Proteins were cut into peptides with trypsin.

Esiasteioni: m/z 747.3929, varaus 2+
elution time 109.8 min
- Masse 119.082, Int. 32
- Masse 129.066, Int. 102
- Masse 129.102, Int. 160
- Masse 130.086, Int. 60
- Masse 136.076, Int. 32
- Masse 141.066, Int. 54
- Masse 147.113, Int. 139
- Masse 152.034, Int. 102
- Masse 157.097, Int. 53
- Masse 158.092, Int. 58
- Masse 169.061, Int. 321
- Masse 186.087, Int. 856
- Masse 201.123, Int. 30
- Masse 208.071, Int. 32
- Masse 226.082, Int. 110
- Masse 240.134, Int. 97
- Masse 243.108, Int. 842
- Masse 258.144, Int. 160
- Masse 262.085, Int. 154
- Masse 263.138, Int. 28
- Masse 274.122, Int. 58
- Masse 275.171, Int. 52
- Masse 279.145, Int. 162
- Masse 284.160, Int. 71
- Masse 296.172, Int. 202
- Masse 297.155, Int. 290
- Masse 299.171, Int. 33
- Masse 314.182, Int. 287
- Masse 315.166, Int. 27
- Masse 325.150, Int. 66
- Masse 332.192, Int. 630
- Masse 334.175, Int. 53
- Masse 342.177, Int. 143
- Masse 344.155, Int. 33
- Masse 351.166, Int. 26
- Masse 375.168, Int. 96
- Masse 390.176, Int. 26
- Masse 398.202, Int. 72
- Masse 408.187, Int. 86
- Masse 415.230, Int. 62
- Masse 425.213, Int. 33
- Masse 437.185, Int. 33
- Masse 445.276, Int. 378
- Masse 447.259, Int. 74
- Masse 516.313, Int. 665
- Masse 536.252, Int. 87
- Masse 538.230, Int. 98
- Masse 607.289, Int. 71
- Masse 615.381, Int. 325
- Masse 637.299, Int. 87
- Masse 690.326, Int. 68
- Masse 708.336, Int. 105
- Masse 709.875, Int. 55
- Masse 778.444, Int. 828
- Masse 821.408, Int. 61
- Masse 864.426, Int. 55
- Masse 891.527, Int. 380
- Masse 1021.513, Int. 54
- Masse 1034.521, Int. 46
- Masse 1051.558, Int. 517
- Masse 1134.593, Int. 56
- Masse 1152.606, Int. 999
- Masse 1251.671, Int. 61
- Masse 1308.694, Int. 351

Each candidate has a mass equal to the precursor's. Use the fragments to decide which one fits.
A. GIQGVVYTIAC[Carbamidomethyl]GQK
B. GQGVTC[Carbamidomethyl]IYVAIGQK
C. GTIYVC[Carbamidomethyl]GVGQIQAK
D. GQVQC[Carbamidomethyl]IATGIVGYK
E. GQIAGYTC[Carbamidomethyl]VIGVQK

The answer is B. The b and y ion matches total 4 for A, 15 for B, 1 for C, 3 for D and 5 for E.

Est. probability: 99%
What each peak is: y1 (147.113), y2 (275.171), y3 (332.192), y4 (445.276), y5 (516.313), y6 (615.381), y7 (778.444), y8 (891.527), y9 (1051.558), y10 (1152.606), y11 (1251.671), y12 (1308.694), b2 (186.087), b3 (243.108), b4 (342.177), y1-H2O (129.102), y1-NH3 (130.086), y2-NH3 (258.144), y3-H2O (314.182), y3-NH3 (315.166), y10-H2O (1134.593), y13-H2O++ (709.875), b2-NH3 (169.061), b3-NH3 (226.082), b4-NH3 (325.150), b5-H2O (425.213), a2 (158.092), internal GV (157.097), internal VT (201.123), internal TC[Carbamidomethyl] (262.085), internal YV (263.138), internal C[Carbamidomethyl]I (274.122), internal IGQ (299.171), internal YVA (334.175), internal TC[Carbamidomethyl]I (375.168), internal C[Carbamidomethyl]IY (437.185), internal IYVA (447.259), internal C[Carbamidomethyl]IYV (536.252), internal TC[Carbamidomethyl]IY (538.230), imm Y (136.076)